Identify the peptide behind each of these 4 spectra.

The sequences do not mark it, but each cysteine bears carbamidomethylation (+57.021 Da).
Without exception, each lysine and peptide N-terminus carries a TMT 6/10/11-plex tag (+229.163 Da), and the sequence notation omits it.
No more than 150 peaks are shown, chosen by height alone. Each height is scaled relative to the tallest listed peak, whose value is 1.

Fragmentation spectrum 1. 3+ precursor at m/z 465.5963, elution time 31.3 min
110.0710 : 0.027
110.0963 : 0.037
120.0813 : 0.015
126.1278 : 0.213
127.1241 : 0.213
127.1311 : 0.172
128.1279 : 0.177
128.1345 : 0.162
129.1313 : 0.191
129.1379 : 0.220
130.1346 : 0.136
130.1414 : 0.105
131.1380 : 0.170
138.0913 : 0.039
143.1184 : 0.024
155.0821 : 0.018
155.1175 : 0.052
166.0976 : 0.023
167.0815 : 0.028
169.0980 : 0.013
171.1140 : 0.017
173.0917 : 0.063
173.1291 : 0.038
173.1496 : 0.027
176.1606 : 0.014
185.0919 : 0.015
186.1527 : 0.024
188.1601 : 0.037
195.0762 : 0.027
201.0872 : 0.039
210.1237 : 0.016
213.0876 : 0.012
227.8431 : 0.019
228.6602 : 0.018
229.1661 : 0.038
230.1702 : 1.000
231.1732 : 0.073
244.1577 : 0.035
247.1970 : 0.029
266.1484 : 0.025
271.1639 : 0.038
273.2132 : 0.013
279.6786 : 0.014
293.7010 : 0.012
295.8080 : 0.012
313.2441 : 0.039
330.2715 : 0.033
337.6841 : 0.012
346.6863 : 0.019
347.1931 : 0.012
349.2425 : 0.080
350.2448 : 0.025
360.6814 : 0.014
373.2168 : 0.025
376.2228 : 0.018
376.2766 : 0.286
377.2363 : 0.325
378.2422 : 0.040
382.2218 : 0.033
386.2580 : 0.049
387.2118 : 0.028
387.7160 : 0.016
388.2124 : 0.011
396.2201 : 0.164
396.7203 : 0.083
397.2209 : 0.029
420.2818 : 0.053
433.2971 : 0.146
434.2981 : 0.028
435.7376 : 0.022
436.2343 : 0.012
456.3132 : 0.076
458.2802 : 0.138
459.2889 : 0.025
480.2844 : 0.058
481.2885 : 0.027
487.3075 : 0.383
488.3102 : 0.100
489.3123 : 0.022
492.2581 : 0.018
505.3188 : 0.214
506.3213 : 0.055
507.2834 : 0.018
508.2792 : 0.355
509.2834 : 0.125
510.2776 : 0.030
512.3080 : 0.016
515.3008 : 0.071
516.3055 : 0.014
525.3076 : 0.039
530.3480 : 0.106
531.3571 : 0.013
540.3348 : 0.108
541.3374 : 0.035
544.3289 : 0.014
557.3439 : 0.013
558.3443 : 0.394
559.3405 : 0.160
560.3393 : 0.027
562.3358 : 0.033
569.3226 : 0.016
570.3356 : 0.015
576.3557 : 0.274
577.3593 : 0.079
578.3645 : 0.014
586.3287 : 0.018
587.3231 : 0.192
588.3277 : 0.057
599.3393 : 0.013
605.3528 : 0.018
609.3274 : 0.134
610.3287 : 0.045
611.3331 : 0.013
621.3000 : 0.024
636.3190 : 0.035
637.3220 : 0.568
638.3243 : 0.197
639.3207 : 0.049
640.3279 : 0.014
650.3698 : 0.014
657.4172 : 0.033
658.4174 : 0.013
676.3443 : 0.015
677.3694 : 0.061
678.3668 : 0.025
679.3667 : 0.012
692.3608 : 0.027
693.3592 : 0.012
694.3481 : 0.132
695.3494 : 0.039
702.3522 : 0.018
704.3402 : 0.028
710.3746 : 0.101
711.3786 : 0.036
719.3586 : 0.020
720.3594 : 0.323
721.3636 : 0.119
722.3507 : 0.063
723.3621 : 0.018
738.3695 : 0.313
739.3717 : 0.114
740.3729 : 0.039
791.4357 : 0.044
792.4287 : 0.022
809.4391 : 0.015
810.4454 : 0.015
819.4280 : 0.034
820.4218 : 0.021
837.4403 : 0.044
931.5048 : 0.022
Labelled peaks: {"376.28": "y1", "487.31": "y2", "244.16": "y2^2", "558.34": "y3", "279.68": "y3^2", "657.42": "y4", "377.24": "b1", "508.28": "b2", "637.32": "b3", "738.37": "b4", "837.44": "b5", "540.33": "y3-H2O", "271.16": "y3-NH3^2", "435.74": "y6-NH3^2", "720.36": "b4-H2O", "819.43": "b5-H2O", "349.24": "a1", "480.28": "a2", "609.33": "a3", "710.37": "a4", "809.44": "a5", "143.12": "int(VA-CO)", "171.11": "int(VA)", "120.08": "immonium F", "230.17": "intact tag", "126.13": "reporter ion", "127.12": "reporter ion", "127.13": "reporter ion", "128.13": "reporter ion", "128.13": "reporter ion", "129.13": "reporter ion", "129.14": "reporter ion", "130.13": "reporter ion", "130.14": "reporter ion", "131.14": "reporter ion", "231.17": "intact tag isotope", "350.24": "a1 isotope", "378.24": "b1 isotope", "481.29": "a2 isotope", "488.31": "y2 isotope", "489.31": "y2 2nd isotope", "509.28": "b2 isotope", "541.34": "y3-H2O isotope", "610.33": "a3 isotope", "611.33": "a3 2nd isotope", "638.32": "b3 isotope", "658.42": "y4 isotope", "711.38": "a4 isotope", "721.36": "b4-H2O isotope", "739.37": "b4 isotope", "740.37": "b4 2nd isotope", "810.45": "a5 isotope"}
Best hit: FMETVAE(-18.01)K
How sure: probable
Error: -0.7 ppm
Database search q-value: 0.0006
Species: Homo sapiens
Neutral mass: 1393.767 Da

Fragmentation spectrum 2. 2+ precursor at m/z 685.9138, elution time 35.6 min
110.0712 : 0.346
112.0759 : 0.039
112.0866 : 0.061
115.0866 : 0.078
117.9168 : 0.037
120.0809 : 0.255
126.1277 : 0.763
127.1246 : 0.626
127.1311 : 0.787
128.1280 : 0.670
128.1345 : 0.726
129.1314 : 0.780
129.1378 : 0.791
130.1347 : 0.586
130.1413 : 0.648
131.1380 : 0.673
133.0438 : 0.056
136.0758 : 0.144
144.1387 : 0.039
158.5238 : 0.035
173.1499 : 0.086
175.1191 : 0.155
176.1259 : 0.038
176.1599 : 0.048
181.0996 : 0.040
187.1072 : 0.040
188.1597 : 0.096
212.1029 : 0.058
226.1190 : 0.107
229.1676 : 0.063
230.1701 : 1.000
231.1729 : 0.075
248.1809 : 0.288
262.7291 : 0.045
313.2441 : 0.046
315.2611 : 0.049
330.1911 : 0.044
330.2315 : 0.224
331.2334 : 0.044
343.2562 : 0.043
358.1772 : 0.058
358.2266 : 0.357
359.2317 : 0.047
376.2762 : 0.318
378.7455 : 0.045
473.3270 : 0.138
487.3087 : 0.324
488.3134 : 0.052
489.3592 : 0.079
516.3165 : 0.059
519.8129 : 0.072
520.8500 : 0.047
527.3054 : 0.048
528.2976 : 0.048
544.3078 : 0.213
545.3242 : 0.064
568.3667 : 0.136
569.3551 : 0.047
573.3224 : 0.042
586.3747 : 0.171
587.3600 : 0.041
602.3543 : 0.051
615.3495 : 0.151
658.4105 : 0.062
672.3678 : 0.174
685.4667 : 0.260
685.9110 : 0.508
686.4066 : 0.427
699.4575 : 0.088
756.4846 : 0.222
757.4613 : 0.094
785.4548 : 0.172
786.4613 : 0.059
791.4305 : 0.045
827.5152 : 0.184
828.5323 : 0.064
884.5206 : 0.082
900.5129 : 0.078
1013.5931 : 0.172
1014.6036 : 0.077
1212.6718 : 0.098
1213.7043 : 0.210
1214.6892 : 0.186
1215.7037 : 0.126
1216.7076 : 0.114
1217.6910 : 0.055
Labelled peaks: {"376.28": "y1", "487.31": "y2", "586.37": "y3", "699.46": "y4", "756.48": "y5", "378.75": "y5^2", "827.52": "y6", "1013.59": "y7", "358.23": "b1", "544.31": "b2", "615.35": "b3", "672.37": "b4", "785.45": "b5", "884.52": "b6", "568.37": "y3-H2O", "569.36": "y3-NH3", "330.23": "a1", "516.32": "a2", "587.36": "a3", "757.46": "a5", "685.91": "parent^2", "230.17": "intact tag", "126.13": "reporter ion", "127.12": "reporter ion", "127.13": "reporter ion", "128.13": "reporter ion", "128.13": "reporter ion", "129.13": "reporter ion", "129.14": "reporter ion", "130.13": "reporter ion", "130.14": "reporter ion", "131.14": "reporter ion", "231.17": "intact tag isotope", "331.23": "a1 isotope", "359.23": "b1 isotope", "488.31": "y2 isotope", "686.41": "parent^2 isotope", "786.46": "b5 isotope", "1014.60": "y7 isotope"}
Best hit: QWAGLVE(-18.01)K
How sure: probable
Error: +0.5 ppm
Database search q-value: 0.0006
Species: Homo sapiens
Neutral mass: 1369.813 Da

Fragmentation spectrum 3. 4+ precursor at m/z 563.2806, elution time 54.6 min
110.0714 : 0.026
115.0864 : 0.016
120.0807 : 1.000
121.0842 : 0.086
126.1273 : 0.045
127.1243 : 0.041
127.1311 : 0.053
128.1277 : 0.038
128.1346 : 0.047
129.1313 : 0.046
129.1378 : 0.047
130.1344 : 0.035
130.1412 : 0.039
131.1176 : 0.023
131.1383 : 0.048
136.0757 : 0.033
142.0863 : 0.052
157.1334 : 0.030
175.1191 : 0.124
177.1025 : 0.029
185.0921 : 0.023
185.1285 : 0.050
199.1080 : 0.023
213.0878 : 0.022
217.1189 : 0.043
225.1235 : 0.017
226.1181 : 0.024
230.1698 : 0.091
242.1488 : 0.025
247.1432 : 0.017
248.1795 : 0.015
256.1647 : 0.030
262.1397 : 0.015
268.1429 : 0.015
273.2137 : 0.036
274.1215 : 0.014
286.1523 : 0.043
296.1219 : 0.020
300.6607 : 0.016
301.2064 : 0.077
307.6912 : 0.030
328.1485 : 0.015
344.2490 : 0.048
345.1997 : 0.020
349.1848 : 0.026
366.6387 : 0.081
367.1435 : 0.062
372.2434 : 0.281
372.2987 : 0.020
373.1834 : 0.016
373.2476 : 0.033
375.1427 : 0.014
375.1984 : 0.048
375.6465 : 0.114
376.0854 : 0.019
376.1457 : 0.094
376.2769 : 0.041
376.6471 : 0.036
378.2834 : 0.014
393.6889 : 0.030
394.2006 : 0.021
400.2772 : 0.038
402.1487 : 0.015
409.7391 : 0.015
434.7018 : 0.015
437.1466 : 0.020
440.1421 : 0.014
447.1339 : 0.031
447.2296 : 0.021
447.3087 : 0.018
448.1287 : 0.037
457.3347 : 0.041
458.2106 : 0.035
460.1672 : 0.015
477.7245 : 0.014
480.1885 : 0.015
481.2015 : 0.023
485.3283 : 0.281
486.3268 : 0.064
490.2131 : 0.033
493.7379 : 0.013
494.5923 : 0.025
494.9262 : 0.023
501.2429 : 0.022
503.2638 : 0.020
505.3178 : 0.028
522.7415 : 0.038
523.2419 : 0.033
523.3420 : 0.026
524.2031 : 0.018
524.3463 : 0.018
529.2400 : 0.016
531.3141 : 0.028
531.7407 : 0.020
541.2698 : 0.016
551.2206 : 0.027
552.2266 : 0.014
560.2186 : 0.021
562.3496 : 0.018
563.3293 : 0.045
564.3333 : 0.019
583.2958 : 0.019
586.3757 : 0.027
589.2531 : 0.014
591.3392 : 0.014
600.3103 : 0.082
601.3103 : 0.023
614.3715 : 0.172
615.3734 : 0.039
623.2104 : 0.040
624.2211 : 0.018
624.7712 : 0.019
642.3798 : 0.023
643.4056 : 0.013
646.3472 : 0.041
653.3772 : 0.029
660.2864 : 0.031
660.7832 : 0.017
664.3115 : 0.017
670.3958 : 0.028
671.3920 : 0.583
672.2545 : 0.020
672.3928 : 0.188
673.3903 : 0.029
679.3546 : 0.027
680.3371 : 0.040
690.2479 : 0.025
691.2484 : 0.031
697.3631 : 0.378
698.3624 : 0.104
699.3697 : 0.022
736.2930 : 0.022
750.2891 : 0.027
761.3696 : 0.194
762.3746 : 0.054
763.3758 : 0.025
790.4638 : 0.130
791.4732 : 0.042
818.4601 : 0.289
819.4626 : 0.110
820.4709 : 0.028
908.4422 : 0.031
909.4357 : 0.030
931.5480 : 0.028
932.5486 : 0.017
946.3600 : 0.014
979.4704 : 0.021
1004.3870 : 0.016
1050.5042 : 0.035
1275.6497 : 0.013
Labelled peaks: {"175.12": "y1", "375.20": "y3", "600.31": "y5", "300.66": "y5^2", "697.36": "y6", "349.18": "y6^2", "660.29": "y12^2", "301.21": "b1", "372.24": "b2", "485.33": "b3", "614.37": "b4", "671.39": "b5", "818.46": "b6", "931.55": "b7", "286.15": "y2-H2O", "679.35": "y6-H2O", "680.34": "y6-NH3", "653.38": "b5-H2O", "273.21": "a1", "344.25": "a2", "457.33": "a3", "586.38": "a4", "790.46": "a6", "157.13": "int(AL-CO)", "185.13": "int(AL)", "226.12": "int(PQ)", "242.15": "int(LQ)", "256.16": "int(LAA)", "120.08": "immonium F", "230.17": "intact tag", "126.13": "reporter ion", "127.12": "reporter ion", "127.13": "reporter ion", "128.13": "reporter ion", "128.13": "reporter ion", "129.13": "reporter ion", "129.14": "reporter ion", "130.13": "reporter ion", "130.14": "reporter ion", "131.14": "reporter ion", "121.08": "immonium F isotope", "373.25": "b2 isotope", "486.33": "b3 isotope", "601.31": "y5 isotope", "615.37": "b4 isotope", "660.78": "y12^2 isotope", "672.39": "b5 isotope", "673.39": "b5 2nd isotope", "698.36": "y6 isotope", "699.37": "y6 2nd isotope", "791.47": "a6 isotope", "819.46": "b6 isotope", "820.47": "b6 2nd isotope", "932.55": "b7 isotope"}
Best hit: AALEGFLAALQADPPQAER, carrying an iron(III) ion in place of three protons (+52.911 Da) at an undetermined site
How sure: probable
Species: Homo sapiens
Neutral mass: 2249.093 Da

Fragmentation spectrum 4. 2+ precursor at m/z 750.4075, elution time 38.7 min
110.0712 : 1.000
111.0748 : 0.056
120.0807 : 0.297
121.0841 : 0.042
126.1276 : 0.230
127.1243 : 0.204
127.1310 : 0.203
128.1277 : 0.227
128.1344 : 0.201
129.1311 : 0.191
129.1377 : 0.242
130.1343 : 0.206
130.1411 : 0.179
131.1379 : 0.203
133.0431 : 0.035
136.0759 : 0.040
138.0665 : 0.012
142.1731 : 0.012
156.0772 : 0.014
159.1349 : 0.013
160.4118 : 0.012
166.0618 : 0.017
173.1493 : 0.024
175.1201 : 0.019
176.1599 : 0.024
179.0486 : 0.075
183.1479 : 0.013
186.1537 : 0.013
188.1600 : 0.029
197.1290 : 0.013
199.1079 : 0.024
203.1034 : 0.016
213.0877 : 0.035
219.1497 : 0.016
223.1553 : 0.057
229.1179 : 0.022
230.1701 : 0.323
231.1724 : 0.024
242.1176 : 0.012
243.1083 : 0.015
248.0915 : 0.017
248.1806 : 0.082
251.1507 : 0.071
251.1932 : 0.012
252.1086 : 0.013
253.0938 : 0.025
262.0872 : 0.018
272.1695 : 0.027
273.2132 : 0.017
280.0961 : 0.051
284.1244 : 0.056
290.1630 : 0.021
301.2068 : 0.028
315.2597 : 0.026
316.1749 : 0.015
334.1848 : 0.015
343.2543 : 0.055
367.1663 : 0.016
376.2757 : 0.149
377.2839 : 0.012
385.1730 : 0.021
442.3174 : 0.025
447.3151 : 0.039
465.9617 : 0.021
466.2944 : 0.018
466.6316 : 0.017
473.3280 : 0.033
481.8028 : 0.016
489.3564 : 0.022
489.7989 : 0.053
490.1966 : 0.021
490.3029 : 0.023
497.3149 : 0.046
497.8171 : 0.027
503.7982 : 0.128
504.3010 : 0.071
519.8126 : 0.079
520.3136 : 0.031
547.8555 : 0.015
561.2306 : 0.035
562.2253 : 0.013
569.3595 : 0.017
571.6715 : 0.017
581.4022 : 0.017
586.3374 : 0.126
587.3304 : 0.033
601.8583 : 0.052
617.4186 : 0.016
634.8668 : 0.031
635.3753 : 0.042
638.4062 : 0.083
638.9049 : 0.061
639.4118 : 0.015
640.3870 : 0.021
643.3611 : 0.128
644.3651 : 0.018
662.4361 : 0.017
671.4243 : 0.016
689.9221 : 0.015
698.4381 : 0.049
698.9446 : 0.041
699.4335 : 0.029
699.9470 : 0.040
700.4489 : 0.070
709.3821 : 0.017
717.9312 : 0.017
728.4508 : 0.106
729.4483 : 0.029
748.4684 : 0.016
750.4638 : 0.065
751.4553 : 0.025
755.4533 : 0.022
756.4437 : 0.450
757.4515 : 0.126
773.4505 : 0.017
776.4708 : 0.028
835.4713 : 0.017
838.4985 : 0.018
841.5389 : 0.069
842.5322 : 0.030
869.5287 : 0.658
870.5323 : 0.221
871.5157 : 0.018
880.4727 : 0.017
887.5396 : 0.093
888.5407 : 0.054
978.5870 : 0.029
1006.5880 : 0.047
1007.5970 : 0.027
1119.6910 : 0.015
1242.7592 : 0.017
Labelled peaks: {"179.05": "y1", "280.10": "y2", "343.25": "b1", "586.34": "b3", "643.36": "b4", "756.44": "b5", "869.53": "b6", "1006.59": "b7", "503.80": "b7^2", "262.09": "y2-H2O", "601.86": "b9-H2O^2", "315.26": "a1", "728.45": "a5", "841.54": "a6", "978.59": "a7", "203.10": "int(TT)", "223.16": "int(LH-CO)", "251.15": "int(LH)", "110.07": "immonium H", "133.04": "immonium C(cam)", "230.17": "intact tag", "126.13": "reporter ion", "127.12": "reporter ion", "127.13": "reporter ion", "128.13": "reporter ion", "128.13": "reporter ion", "129.13": "reporter ion", "129.14": "reporter ion", "130.13": "reporter ion", "130.14": "reporter ion", "131.14": "reporter ion", "111.07": "immonium H isotope", "231.17": "intact tag isotope", "504.30": "b7^2 isotope", "644.37": "b4 isotope", "729.45": "a5 isotope", "757.45": "b5 isotope", "870.53": "b6 isotope", "1007.60": "b7 isotope"}
Best hit: LQDGLLHITTC
How sure: confident
Error: -0.8 ppm
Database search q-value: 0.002
Species: Homo sapiens
Neutral mass: 1498.800 Da

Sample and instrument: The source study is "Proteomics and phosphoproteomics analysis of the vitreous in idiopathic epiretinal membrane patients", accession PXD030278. The sample was obtained from Homo sapiens. Sample conditions: material: vitreous humor. The protease here was trypsin. Acquisition: HCD on Orbitrap Exploris 480.